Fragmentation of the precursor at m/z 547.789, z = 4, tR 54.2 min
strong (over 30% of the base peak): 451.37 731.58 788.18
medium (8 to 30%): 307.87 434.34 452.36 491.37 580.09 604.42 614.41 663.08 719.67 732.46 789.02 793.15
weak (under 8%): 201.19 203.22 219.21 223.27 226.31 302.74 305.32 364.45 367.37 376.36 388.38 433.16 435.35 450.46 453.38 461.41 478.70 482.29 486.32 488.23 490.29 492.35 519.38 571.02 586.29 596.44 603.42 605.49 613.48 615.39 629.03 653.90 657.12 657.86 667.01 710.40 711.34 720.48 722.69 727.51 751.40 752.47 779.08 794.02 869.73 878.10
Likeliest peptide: [iTRAQ8plex]-EGLM[Oxidation]LDSHEELYK[iTRAQ8plex]
Posterior probability: 0.99
Modified residues: an iTRAQ 8-plex tag on the N-terminus, oxidation on M4 and an iTRAQ 8-plex tag on K13 | Molecular formula: C82[13C]14H154N22[15N]2O31S | Monoisotopic mass: 2187.1343 Da | Matched intensity: 75% | Cleavages seen: 8 of 12 | Neutral mass: 2187.127 Da
Fragment ions: 307.87 -> y2^2 | 364.45 -> y3^2 | 434.34 -> b1 | 435.35 -> b1 isotope | 451.37 -> y1 | 452.36 -> y1 isotope | 491.37 -> b2 | 492.35 -> b2 isotope | 604.42 -> b3 | 614.41 -> y2 | 615.39 -> y2 isotope | 663.08 -> y8^2 | 719.67 -> y9^2 | 731.58 -> b10^2 | 751.40 -> b4 | 752.47 -> b4 isotope | 779.08 -> b11-18^2 | 788.18 -> b11^2 | 793.15 -> y10^2 | 878.10 -> y12^2

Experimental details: Origin (species): Rattus rattus. enzyme=trypsin. Acquisition: CID on LTQ Orbitrap Velos. Fragment m/z values are accurate only to about 0.5.